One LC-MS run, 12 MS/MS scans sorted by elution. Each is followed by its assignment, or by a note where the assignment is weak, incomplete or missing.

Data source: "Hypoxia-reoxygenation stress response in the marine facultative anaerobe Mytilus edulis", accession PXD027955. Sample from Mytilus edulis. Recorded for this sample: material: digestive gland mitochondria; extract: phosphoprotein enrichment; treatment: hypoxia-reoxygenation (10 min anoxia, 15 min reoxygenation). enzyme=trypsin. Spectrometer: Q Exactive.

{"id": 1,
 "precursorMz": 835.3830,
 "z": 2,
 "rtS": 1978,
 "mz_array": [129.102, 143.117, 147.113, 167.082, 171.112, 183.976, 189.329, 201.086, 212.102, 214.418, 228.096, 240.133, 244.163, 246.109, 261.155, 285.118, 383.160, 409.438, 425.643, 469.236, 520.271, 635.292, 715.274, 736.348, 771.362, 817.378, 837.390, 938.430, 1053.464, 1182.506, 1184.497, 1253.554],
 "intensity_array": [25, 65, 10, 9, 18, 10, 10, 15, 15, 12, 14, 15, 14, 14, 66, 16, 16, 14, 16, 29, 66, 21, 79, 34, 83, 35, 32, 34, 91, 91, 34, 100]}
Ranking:
1) GLSGTAEDTTTDSTANK selected as M+1, probability 0.99
Measured neutral mass: 1668.751 Da (M+1 peak)
Fragment annotation: 129.102 [y(1)-H2O], 143.117 [a(2)], 147.113 [y(1)], 171.112 [b(2)], 201.086 [internal AE], 228.096 [internal SGT-H2O], 240.133 [b(3)-H2O], 246.109 [internal SGT], 261.155 [y(2)], 469.236 [b(6)-H2O], 520.271 [y(5)], 635.292 [y(6)], 736.348 [y(7)], 837.390 [y(8)], 938.430 [y(9)], 1053.464 [y(10)], 1182.506 [y(11)], 1253.554 [y(12)]

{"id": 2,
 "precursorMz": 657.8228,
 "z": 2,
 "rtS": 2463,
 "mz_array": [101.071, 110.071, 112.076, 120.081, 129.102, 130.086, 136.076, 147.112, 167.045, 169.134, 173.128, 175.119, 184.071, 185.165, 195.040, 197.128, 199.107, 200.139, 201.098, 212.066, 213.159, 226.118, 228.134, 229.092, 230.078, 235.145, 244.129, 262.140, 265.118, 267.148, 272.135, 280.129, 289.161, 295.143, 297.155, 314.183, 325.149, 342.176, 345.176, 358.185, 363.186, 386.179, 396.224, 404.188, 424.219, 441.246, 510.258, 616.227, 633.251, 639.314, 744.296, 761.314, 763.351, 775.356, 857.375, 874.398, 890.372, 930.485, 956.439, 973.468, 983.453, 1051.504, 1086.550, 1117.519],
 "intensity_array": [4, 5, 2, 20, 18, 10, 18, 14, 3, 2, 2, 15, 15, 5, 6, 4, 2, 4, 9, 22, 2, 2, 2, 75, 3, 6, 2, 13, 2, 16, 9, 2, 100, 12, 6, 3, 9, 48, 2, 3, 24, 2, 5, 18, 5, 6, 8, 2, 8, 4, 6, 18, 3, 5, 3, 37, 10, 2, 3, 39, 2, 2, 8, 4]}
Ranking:
1) NNIVIQNDN(+0.98)NR, probability 0.99
Measured neutral mass: 1313.631 Da
Fragment annotation: 101.071 [imm Q], 175.119 [y(1)], 185.165 [internal IV-CO], 200.139 [internal NI-CO], 201.098 [a(2)], 212.066 [b(2)-NH3], 213.159 [internal IV], 228.134 [internal NI], 229.092 [b(2)], 230.078 [internal ND], 272.135 [y(2)-NH3], 289.161 [y(2)], 314.183 [a(3)], 325.149 [b(3)-NH3], 342.176 [b(3)], 386.179 [y(3)-H2O], 404.188 [y(3)], 424.219 [b(4)-NH3], 441.246 [b(4)], 616.227 [y(5)-NH3], 633.251 [y(5)], 744.296 [y(6)-NH3], 761.314 [y(6)], 857.375 [y(7)-NH3], 874.398 [y(7)], 956.439 [y(8)-NH3], 973.468 [y(8)], 1086.550 [y(9)]

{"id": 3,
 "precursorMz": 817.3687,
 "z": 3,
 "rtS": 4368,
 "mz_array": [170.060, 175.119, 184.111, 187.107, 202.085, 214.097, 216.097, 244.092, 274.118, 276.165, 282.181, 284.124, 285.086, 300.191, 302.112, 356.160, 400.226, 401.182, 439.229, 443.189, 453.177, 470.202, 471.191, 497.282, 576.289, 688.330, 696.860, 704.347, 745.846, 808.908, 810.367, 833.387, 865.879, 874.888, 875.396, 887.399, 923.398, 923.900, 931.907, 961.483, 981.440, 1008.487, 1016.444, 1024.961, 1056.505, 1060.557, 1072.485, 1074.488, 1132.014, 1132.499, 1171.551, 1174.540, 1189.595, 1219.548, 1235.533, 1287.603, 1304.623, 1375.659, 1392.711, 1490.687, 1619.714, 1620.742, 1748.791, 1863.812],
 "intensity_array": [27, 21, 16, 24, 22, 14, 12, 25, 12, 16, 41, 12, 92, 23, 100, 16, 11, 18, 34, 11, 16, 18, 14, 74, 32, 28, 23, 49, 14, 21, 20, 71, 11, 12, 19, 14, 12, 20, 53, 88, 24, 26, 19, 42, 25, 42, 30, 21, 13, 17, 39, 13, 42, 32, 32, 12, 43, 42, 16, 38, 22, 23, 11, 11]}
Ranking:
1) WDVSVNEEDADEVKEQHYTR selected as M+1, probability 0.99
Measured neutral mass: 2449.084 Da (M+1 peak)
Fragment annotation: 175.119 [y(1)], 187.107 [internal VS], 216.097 [internal NE-CO], 244.092 [internal NE], 274.118 [a(2)], 276.165 [y(2)], 302.112 [b(2)], 401.182 [b(3)], 439.229 [y(3)], 470.202 [b(4)-H2O], 576.289 [y(4)], 688.330 [y(11)++], 704.347 [y(5)], 745.846 [y(12)++], 810.367 [y(13)++], 833.387 [y(6)], 865.879 [y(14)-H2O++], 874.888 [y(14)++], 875.396 [y(14)++ 13C], 923.398 [y(15)-NH3++], 923.900 [y(15)-NH3++ 13C], 931.907 [y(15)++], 961.483 [y(7)], 981.440 [y(16)++], 1016.444 [y(17)-NH3++], 1024.961 [y(17)++], 1060.557 [y(8)], 1074.488 [y(18)++], 1132.014 [y(19)++], 1189.595 [y(9)], 1287.603 [y(10)-NH3], 1304.623 [y(10)], 1375.659 [y(11)], 1490.687 [y(12)], 1619.714 [y(13)]

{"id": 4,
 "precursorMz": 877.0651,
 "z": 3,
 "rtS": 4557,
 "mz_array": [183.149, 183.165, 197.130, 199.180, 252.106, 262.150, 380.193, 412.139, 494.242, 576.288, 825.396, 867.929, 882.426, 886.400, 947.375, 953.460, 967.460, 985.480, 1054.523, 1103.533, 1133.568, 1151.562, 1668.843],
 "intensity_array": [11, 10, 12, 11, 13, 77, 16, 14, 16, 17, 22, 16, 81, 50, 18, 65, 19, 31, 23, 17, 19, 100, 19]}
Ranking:
1) EIHNTQYVAC(+57.02)M(+15.99)NPTAGSFTIDSR selected as M+1, probability 0.85
2) EIHNTQYVAC(+57.02)M(+15.99)N(+0.98)PTAGSFTIDSR, probability 0.05
A deamidated peptide is hard to tell from a heavier isotope of the unmodified one.
Measured neutral mass: 2628.173 Da (M+1 peak)
Fragment annotation (top candidate): 252.106 [internal HN], 262.150 [y(2)], 380.193 [b(3)], 494.242 [b(4)], 576.288 [y(11)++], 825.396 [y(7)], 882.426 [y(8)], 886.400 [b(7)], 953.460 [y(9)], 967.460 [b(8)-H2O], 985.480 [b(8)], 1054.523 [y(10)], 1133.568 [y(11)-H2O], 1151.562 [y(11)]

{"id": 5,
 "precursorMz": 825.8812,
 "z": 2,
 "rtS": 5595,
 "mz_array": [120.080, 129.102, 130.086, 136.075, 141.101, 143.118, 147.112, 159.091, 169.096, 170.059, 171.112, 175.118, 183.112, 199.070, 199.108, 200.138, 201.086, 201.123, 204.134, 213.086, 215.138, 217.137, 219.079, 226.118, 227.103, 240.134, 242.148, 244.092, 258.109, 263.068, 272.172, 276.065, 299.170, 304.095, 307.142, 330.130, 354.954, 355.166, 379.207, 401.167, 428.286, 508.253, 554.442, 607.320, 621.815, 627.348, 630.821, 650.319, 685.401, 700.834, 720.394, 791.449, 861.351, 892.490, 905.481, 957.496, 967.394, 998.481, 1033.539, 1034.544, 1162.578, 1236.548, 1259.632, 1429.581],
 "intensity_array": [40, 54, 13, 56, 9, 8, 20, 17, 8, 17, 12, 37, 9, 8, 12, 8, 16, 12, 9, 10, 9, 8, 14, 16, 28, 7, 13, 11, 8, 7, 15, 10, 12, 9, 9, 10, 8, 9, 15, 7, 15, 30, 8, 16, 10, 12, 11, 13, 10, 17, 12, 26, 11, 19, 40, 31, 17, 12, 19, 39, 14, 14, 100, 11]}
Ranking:
1) GDMSPEQNALVEGFR selected as M+1, probability 0.99
Measured neutral mass: 1649.748 Da (M+1 peak)
Fragment annotation: 120.080 [imm F], 175.118 [y(1)], 299.170 [internal NAL], 304.095 [b(3)], 379.207 [y(3)], 508.253 [y(4)], 607.320 [y(5)], 720.394 [y(6)], 905.481 [y(8)], 1033.539 [y(9)], 1034.544 [y(9) 13C], 1162.578 [y(10)], 1259.632 [y(11)]

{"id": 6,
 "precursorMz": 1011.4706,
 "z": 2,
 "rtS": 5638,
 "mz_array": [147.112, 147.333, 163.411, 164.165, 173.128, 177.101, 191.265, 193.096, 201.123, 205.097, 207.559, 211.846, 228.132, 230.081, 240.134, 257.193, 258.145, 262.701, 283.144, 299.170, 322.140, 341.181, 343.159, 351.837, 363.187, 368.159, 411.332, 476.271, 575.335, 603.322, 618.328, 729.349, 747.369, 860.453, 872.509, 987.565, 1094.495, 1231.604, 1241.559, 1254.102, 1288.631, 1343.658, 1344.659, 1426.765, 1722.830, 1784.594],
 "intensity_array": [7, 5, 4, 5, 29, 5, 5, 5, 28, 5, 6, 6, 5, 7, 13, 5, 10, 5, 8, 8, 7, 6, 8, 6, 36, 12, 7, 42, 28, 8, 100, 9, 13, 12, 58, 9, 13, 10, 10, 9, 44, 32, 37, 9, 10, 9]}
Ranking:
1) GFYYM(+15.99)DQNNPSLVLSEK selected as M+1, probability 0.85
2) GFYYM(+15.99)DQNN(+0.98)PSLVLSEK, probability 0.05
A deamidated peptide is hard to tell from a heavier isotope of the unmodified one.
Measured neutral mass: 2020.927 Da (M+1 peak)
Fragment annotation (top candidate): 147.112 [y(1)], 177.101 [a(2)], 205.097 [b(2)], 258.145 [y(2)-H2O], 363.187 [y(3)], 368.159 [b(3)], 476.271 [y(4)], 575.335 [y(5)], 872.509 [y(8)]

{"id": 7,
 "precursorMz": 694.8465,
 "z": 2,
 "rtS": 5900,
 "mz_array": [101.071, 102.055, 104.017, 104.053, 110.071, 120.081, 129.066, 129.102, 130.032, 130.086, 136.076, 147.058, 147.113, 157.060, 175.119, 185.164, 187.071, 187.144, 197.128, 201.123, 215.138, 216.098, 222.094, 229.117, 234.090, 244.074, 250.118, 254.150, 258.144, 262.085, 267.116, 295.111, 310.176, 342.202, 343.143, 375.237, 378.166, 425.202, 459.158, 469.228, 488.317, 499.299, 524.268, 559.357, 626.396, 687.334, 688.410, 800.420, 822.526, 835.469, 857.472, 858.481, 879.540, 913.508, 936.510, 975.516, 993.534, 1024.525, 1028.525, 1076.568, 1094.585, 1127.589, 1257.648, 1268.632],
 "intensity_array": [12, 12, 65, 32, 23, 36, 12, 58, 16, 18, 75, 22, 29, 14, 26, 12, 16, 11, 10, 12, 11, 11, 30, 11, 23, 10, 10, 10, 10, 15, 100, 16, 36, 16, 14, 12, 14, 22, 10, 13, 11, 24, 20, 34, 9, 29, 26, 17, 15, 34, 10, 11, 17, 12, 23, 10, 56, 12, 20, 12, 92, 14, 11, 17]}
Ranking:
1) C(+71.04)SVDLLYVDYK, probability 0.70
Measured neutral mass: 1387.678 Da
Fragment annotation: 129.102 [y(1)-H2O], 130.086 [y(1)-NH3], 136.076 [imm Y], 147.058 [a(1)], 147.113 [y(1)], 234.090 [a(2)], 244.074 [b(2)-H2O], 262.085 [b(2)], 310.176 [y(2)], 342.202 [internal DLL], 343.143 [b(3)-H2O], 378.166 [internal YVD], 425.202 [y(3)], 524.268 [y(4)], 687.334 [y(5)], 800.420 [y(6)], 913.508 [y(7)], 1028.525 [y(8)], 1127.589 [y(9)]

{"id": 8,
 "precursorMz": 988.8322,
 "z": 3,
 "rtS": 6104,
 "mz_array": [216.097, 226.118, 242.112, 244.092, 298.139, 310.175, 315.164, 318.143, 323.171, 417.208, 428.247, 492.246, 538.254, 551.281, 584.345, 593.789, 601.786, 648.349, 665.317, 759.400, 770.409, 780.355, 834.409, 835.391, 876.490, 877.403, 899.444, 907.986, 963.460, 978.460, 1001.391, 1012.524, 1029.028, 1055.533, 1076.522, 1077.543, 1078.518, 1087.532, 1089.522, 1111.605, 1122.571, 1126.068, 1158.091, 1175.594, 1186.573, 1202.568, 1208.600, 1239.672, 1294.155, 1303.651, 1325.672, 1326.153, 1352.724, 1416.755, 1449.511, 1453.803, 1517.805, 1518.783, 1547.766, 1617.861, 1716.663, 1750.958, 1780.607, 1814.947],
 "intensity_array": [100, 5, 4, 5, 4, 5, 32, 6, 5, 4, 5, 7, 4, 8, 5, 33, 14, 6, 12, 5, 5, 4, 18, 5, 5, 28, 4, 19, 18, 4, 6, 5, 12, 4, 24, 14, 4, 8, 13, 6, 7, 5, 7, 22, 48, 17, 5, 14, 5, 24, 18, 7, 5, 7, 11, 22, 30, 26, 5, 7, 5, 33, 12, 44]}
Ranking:
1) SQVFSTAADN(+0.98)QPTVTIQVLEGERPM(+15.99)TK, probability 0.35
2) SQVFSTAADNQ(+0.98)PTVTIQVLEGERPM(+15.99)TK, probability 0.20
3) SQVFSTAADNQPTVTIQVLEGERPM(+15.99)TK selected as M+1, probability 0.15
Measured neutral mass: 2963.475 Da
Fragment annotation (top candidate): 216.097 [b(2)], 226.118 [internal QP], 244.092 [internal N(+0.98)Q], 298.139 [b(3)-NH3], 315.164 [b(3)], 428.247 [y(4)-CH4SO], 492.246 [y(4)], 584.345 [y(5)-CH4SO], 648.349 [y(5)], 759.400 [y(13)++], 770.409 [y(7)-CH4SO], 834.409 [y(7)], 907.986 [y(16)++], 963.460 [y(8)], 1076.522 [y(9)], 1078.518 [y(19)-NH3++], 1111.605 [y(10)-CH4SO], 1122.571 [y(20)++], 1158.091 [y(21)++], 1175.594 [y(10)], 1208.600 [y(22)++], 1239.672 [y(11)-CH4SO], 1303.651 [y(11)], 1325.672 [y(24)++], 1416.755 [y(12)], 1453.803 [y(13)-CH4SO], 1517.805 [y(13)], 1750.958 [y(16)-CH4SO], 1814.947 [y(16)]

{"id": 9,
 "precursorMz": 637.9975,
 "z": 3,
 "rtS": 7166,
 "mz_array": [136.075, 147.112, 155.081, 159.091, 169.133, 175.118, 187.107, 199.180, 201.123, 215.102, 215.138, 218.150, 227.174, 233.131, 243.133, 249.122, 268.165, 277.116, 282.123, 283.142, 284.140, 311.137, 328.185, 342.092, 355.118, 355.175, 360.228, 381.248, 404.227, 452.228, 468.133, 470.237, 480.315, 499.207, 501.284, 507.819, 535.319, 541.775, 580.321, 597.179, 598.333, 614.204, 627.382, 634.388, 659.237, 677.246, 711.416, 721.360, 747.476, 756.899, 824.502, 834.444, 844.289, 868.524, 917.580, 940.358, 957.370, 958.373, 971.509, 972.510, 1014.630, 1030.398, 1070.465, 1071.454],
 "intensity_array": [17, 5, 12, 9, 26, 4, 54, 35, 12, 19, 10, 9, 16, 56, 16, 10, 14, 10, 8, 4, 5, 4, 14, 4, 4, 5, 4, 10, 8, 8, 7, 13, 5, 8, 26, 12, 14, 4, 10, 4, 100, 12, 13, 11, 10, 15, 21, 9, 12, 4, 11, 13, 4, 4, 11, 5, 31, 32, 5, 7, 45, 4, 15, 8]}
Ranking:
1) Q(+0.98)DDGSEVKDIILPPWAK, probability 0.45
2) QDDGSEVKDIILPPWAK selected as M+1, probability 0.45
A deamidated peptide is hard to tell from a heavier isotope of the unmodified one.
Measured neutral mass: 1910.971 Da
Fragment annotation (top candidate): 147.112 [y(1)], 159.091 [imm W], 201.123 [y(2)-NH3], 218.150 [y(2)], 342.092 [b(3)-H2O], 355.175 [internal PWA], 404.227 [y(3)], 452.228 [internal PPWA], 501.284 [y(4)], 598.333 [y(5)], 711.416 [y(6)], 824.502 [y(7)], 834.444 [y(15)++], 957.370 [b(9)-H2O], 958.373 [b(9)-NH3], 1070.465 [b(10)-H2O], 1071.454 [b(10)-NH3]

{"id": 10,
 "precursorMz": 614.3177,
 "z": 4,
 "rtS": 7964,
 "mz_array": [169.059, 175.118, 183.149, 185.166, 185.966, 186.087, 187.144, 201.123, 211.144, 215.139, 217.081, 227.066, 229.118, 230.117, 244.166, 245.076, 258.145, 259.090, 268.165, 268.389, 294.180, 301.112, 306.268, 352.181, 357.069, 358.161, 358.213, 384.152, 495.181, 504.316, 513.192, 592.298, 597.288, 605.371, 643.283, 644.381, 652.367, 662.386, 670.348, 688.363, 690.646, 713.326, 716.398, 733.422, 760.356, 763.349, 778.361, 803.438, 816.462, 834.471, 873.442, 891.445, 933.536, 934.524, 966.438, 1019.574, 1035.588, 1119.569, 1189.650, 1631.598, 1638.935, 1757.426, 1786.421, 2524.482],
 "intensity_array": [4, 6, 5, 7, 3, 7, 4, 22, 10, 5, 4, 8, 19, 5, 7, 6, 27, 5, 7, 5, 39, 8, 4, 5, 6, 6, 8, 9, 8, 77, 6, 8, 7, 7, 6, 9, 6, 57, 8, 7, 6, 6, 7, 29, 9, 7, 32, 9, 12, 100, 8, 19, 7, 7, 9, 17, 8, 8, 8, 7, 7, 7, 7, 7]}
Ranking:
1) SGIVEEYLVEDGQTVTAGTPLFK selected as M+1, probability 0.98
Measured neutral mass: 2453.242 Da (M+1 peak)
Fragment annotation: 183.149 [internal PL-CO], 186.087 [internal GQ], 201.123 [internal TV], 211.144 [internal PL], 217.081 [internal ED-CO], 227.066 [internal ED-H2O], 229.118 [internal VE], 245.076 [internal ED], 258.145 [b(3)], 259.090 [internal EE], 294.180 [y(2)], 301.112 [internal DGQ], 358.161 [internal VEE], 358.213 [y(7)-H2O++], 504.316 [y(4)], 597.288 [b(6)-H2O], 605.371 [y(5)], 644.381 [y(6)-H2O], 662.386 [y(6)], 716.398 [y(7)-NH3], 733.422 [y(7)], 760.356 [b(7)-H2O], 778.361 [b(7)], 816.462 [y(8)-H2O], 834.471 [y(8)], 873.442 [b(8)-H2O], 891.445 [b(8)], 933.536 [y(9)]

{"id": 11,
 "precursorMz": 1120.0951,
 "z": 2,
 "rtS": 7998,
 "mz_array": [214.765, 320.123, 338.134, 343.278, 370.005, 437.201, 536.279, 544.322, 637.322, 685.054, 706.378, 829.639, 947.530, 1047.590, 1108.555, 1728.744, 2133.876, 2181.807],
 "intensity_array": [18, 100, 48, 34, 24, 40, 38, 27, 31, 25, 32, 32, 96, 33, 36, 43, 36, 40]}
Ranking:
1) SSYVLSDQQAIVLQAVNQFK selected as M+1, probability 0.90
Measured neutral mass: 2238.176 Da (M+1 peak)
Fragment annotation: 320.123 [b(3)-H2O], 338.134 [b(3)], 437.201 [b(4)], 536.279 [y(4)], 637.322 [b(6)], 706.378 [y(6)], 947.530 [y(8)]

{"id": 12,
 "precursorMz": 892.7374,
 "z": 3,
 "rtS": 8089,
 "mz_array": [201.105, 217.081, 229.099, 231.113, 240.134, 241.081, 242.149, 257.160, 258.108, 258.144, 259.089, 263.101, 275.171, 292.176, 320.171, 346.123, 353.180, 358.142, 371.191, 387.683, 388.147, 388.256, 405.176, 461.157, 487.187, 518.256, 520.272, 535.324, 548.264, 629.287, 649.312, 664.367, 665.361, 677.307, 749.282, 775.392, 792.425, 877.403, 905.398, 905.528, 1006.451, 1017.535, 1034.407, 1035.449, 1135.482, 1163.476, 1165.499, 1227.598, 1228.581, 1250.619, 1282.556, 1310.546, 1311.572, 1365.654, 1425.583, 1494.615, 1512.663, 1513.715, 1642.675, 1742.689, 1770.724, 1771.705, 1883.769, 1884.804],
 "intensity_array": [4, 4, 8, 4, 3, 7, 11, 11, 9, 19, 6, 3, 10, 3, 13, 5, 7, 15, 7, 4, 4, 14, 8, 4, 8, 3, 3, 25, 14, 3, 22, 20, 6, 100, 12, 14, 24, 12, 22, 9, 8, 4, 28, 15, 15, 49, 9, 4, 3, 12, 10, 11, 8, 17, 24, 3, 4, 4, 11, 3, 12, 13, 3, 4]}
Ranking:
1) RYPMEPMEEFDSEEIQEFLQK selected as M+1, probability 0.99
Measured neutral mass: 2675.190 Da (M+1 peak)
Fragment annotation: 201.105 [internal PM-CO], 217.081 [internal SE], 229.099 [internal PM], 242.149 [internal IQ], 257.160 [y(2)-H2O], 258.108 [internal QE], 258.144 [y(2)-NH3], 263.101 [internal FD], 275.171 [y(2)], 292.176 [a(2)], 320.171 [b(2)], 346.123 [internal SEE], 353.180 [internal EIQ-H2O], 358.142 [internal PME], 371.191 [internal EIQ], 387.683 [b(6)++], 388.256 [y(3)], 405.176 [internal QEF], 487.187 [internal EPME], 518.256 [internal IQEF], 520.272 [a(4)], 535.324 [y(4)], 548.264 [b(4)], 649.312 [a(5)], 664.367 [y(5)], 677.307 [b(5)], 749.282 [internal PMEEFD], 775.392 [y(6)-NH3], 792.425 [y(6)], 877.403 [y(14)-NH3++], 905.398 [b(7)], 1017.535 [y(8)-NH3], 1135.482 [b(18)-H2O++], 1163.476 [b(9)], 1250.619 [y(10)], 1282.556 [a(10)], 1310.546 [b(10)], 1365.654 [y(11)], 1425.583 [b(11)], 1494.615 [b(12)-H2O], 1742.689 [a(14)], 1770.724 [b(14)], 1883.769 [b(15)], 1884.804 [y(15)-NH3]